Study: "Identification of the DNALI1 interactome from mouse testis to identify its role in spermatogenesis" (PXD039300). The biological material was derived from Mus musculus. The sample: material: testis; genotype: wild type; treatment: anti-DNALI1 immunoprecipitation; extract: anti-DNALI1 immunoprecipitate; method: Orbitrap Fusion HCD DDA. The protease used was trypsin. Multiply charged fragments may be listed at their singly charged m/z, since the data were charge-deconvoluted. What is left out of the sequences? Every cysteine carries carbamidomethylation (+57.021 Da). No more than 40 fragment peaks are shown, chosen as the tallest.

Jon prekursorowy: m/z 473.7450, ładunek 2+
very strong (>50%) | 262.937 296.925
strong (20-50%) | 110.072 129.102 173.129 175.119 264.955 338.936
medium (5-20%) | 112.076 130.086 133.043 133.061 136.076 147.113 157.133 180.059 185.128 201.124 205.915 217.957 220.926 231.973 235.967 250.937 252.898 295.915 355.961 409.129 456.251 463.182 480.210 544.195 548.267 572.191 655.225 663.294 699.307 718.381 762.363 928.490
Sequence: ALVDADTNK
Estimated probability: 0.90
Formula: C39H67N11O16 | Theoretical neutral mass: 945.4767 Da | Bonds covered: 4 of 8 | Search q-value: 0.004 | Precursor neutral mass: 945.475 Da | Termini: one end was not made by the enzyme
Marked peaks: 129.10 y1-H2O, 157.13 a2, 762.36 y7, 147.11 y1, 185.13 b2, 663.29 y6, 130.09 y1-NH3, 548.27 y5